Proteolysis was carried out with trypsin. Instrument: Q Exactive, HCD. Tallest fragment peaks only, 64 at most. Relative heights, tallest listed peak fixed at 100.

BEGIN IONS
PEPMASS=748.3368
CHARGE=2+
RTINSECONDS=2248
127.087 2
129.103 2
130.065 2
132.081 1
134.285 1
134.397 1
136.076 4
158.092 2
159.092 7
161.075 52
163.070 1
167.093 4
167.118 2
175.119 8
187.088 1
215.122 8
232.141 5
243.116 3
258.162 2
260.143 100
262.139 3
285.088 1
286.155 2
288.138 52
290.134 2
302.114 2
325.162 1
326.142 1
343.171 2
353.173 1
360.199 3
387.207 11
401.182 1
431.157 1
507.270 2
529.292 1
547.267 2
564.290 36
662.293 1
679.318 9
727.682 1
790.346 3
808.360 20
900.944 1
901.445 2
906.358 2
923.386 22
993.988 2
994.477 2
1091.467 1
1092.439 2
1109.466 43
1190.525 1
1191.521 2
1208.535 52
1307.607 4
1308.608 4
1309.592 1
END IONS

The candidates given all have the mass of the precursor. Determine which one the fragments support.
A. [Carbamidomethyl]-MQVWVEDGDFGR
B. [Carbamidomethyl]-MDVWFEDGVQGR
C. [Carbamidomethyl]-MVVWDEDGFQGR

The peptide is [Carbamidomethyl]-MVVWDEDGFQGR (C). Matched fragment ions of the b and y series: 3 for A, 5 for B and 13 for C.

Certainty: 85%
Alternative assignments: M[Carbamidomethyl]VVWDEDGFQGR, 5%
Assignments under the best match:
175.119  y1+
232.141  y2+
360.199  y3+
507.270  y4+
564.290  y5+
679.318  y6+
808.360  y7+
923.386  y8+
1109.466  y9+
1208.535  y10+
1307.607  y11+
288.138  b2+
387.207  b3+
158.092  y1-NH3+
343.171  y3-NH3+
547.267  y5-NH3+
662.293  y6-NH3+
790.346  y7-H2O+
906.358  y8-NH3+
1092.439  y9-NH3+
1190.525  y10-H2O+
161.075  a1+
260.143  a2+
258.162  int VW-CO
286.155  int VW
302.114  int WD
401.182  int VWD
431.157  int WDE
159.092  imm W
1191.521  y10-H2O+ iso1
1308.608  y11+ iso1